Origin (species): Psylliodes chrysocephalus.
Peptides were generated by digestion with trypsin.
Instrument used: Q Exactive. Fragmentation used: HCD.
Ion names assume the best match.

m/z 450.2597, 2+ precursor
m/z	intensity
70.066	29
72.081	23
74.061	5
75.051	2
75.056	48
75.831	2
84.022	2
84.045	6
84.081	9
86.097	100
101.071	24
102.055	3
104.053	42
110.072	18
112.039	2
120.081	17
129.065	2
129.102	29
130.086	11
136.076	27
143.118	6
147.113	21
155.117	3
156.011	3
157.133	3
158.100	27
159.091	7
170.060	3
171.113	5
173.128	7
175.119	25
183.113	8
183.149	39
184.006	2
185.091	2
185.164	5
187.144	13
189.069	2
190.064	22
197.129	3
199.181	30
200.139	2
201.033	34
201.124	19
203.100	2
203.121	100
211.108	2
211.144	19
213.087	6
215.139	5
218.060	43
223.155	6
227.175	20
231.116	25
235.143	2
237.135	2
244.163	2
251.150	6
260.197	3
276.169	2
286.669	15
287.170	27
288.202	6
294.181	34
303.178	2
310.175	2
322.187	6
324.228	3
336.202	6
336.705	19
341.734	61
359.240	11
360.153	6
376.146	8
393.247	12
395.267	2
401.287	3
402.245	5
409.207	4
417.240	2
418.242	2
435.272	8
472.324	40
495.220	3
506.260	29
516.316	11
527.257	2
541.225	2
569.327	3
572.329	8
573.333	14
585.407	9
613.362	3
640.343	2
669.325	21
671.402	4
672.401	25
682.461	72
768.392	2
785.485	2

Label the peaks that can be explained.
86.10,imm(L/I)
682.46,y6
341.73,y6++
218.06,b2
472.32,y4
70.07,imm(P)
175.12,y1
190.06,a2
359.24,y3
585.41,y5
288.20,y2
324.23,int PIL
395.27,int PILA

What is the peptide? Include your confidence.
1. GC[+57.0215]PILALR (prob. 0.99)
Probably co-isolated: MVYPDFK, 2+, precursor 450.22. Ions: y1 147.11, b2 231.12, y2 294.18, y3 409.21, y4 506.26, y5 669.33, y6 768.39